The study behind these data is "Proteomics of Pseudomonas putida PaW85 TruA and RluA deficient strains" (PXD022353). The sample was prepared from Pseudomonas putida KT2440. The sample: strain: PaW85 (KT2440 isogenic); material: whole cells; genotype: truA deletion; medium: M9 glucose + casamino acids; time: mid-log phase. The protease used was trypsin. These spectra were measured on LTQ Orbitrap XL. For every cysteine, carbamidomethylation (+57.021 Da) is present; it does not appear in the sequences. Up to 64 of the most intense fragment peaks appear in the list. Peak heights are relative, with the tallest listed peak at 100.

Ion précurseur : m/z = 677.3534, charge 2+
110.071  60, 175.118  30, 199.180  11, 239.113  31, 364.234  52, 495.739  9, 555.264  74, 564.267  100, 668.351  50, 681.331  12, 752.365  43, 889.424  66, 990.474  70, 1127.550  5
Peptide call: IIHTHATANGYR
P(correct): 0.99
Elemental formula: C59H92N20O17
Mass error: -2.0 ppm
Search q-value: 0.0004
Source protein: Aldose-ketose isomerase (yihS, Q88P39)
Location: 210-221
Taxon: Pseudomonas putida
Measured neutral mass: 1352.692 Da
Order not fixed by the main ion series: T7-Y11
Peak labels:
mz,ion
175.118,y1
681.331,y6
752.365,y7
889.424,y8
990.474,y9
495.739,y9++
564.267,y10++
364.234,b3
555.264,y10-H2O++
199.180,a2
668.351,precursor-H2O++
239.113,HT internal
110.071,immonium H